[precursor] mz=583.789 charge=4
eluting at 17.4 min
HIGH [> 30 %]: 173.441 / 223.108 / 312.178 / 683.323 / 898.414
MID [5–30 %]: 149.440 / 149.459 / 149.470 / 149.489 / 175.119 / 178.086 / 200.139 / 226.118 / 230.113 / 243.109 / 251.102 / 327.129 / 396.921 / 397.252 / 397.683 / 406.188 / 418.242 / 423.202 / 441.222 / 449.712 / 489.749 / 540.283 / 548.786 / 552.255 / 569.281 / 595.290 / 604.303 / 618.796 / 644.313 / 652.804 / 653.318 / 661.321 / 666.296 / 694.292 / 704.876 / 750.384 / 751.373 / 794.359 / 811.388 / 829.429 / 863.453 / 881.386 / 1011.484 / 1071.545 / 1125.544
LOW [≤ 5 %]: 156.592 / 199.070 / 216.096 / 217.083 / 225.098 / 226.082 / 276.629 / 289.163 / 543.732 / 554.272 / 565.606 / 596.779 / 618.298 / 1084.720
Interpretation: SYNKKEIDTQNISQNQEHR [near certain]
Modified residues: none
Chemical formula: C96H154N32O36
Explained intensity: 69%
Cleavages seen: 13 of 18
Protein: Transcription termination factor Rho (rho, Q180Y6)
Residues: 92-110
Neutral mass: 2331.127 Da
Order not fixed by the main ion series: S1-Y2, N3-E6, T9-Q10
Fragment matches: 156.592 -> y2^2+; 175.119 -> y1; 199.070 -> int DT-H2O; 217.083 -> int DT; 223.108 -> a2; 230.113 -> int TQ; 243.109 -> int QN; 251.102 -> b2; 276.629 -> y4-NH3^2+; 312.178 -> y2; 397.683 -> y6-NH3^2+; 406.188 -> y6^2+; 441.222 -> y3; 449.712 -> y7^2+; 489.749 -> b8^2+; 552.255 -> y4-NH3; 554.272 -> y9-H2O^2+; 569.281 -> y4; 595.290 -> b10-H2O^2+; 604.303 -> b10^2+; 618.298 -> y10-H2O^2+; 618.796 -> y10-NH3^2+; 652.804 -> b11-NH3^2+; 661.321 -> b11^2+; 666.296 -> y5-NH3; 683.323 -> y5; 750.384 -> b6; 794.359 -> y6-NH3; 811.388 -> y6; 863.453 -> b7; 881.386 -> y7-NH3; 898.414 -> y7; 1011.484 -> y8; 1125.544 -> y9

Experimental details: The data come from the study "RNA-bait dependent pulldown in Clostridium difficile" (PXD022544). organism=Clostridioides difficile 630. Digestion was done with trypsin. Run on Orbitrap Fusion, fragmented with HCD.